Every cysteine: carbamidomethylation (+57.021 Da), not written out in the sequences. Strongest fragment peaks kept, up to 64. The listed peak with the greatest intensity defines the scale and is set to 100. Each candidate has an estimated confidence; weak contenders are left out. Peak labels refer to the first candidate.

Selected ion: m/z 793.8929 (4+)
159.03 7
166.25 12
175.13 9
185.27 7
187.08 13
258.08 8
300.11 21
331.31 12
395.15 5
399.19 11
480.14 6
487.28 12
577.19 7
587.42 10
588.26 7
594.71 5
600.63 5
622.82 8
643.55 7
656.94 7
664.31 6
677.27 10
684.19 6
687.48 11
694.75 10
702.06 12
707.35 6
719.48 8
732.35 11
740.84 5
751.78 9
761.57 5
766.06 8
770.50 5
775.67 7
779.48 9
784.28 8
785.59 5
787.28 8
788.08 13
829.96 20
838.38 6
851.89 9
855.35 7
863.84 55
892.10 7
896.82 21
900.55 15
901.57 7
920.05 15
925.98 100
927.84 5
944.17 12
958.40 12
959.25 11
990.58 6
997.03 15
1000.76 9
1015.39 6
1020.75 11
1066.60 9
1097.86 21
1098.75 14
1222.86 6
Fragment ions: 166.25: y2 2+; 175.13: y1; 185.27: b2; 300.11: b3; 331.31: y2; 399.19: b4; 487.28: y8 2+; 587.42: b11 2+ or y10 2+; 687.48: b13 2+ or y12 2+; 732.35: y20 3+; 751.78: y13 2+; 784.28: y21 3+; 787.28: y14 2+; 829.96: y22 3+; 851.89: y15 2+; 855.35: y7-NH3; 863.84: y23 3+; 896.82: y24 3+; 900.55: y16 2+ or b17 2+; 944.17: y17 2+; 997.03: y27 3+; 1000.76: y18 2+ or b19 2+; 1020.75: y28 3+; 1097.86: y20 2+
Candidate: (+42.01)-AADVSVTHRPPLSPEAEAEAETPETVDRR [99%]
Formula: C133H214N40O50
Cleavages seen: 16 of 28
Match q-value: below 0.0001
From protein: Ribonucleoprotein PTB-binding 1 (Raver1, Q9CW46)
Position in protein: 2-30
Organism: Mus musculus
Neutral mass: 3171.542 Da
Stretches of unproven order: P10-L12, S13-P14, E17-E21, T22-D27

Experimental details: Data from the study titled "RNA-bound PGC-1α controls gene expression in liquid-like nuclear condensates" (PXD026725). This one is from Mus musculus. Protein cleavage by trypsin. Fragments were measured at unit resolution, so match them within 0.5 m/z.